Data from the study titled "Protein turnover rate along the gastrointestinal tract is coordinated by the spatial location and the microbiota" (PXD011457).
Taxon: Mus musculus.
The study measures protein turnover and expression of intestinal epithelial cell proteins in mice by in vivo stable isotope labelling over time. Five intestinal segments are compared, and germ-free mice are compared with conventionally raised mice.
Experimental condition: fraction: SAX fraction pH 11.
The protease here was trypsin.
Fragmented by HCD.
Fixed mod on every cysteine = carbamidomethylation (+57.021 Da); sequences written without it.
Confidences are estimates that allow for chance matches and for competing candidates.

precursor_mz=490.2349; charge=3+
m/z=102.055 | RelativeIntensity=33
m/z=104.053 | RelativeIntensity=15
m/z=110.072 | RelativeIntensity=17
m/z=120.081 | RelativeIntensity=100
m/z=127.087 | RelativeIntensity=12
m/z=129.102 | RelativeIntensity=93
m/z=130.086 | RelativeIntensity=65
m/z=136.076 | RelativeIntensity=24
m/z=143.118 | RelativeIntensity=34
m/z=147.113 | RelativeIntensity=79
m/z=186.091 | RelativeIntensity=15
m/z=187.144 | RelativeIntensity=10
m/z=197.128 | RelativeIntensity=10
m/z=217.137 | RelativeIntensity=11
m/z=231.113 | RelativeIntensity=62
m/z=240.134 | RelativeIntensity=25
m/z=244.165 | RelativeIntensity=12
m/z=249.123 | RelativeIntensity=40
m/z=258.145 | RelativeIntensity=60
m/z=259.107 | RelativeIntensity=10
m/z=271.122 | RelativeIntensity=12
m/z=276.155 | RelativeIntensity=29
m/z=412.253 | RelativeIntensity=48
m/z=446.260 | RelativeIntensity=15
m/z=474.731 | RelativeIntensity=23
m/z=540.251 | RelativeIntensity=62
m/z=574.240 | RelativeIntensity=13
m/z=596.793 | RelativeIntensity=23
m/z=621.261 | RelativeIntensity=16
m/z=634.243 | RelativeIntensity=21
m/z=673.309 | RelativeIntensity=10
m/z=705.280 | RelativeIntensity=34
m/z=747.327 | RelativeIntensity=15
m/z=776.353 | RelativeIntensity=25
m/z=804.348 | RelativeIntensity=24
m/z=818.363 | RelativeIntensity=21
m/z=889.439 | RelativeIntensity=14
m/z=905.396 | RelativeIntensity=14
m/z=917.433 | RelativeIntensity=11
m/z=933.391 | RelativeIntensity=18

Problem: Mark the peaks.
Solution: 147.113 y1 +K; 276.155 y2 +E; 446.260 y4 +AV; 474.731 y8++; 540.251 y9++ +M; 596.793 y10++ +I; 129.102 y1-H2O; 130.086 y1-NH3; 258.145 y2-H2O; 259.107 b2-H2O; 102.055 a1; 249.123 a2; 104.053 imm(M); 120.081 imm(F)

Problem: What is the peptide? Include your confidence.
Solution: EFIMRCGEAVEK (secure)

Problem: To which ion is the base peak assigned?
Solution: The ion observed at m/z 120.081 is imm(F). It represents the immonium ion of phenylalanine.

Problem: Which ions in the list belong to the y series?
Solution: y1, y2, y4, y8, y9 and y10.

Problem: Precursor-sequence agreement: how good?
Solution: The m/z should be 490.2356 in theory, so the error is -1.5 ppm.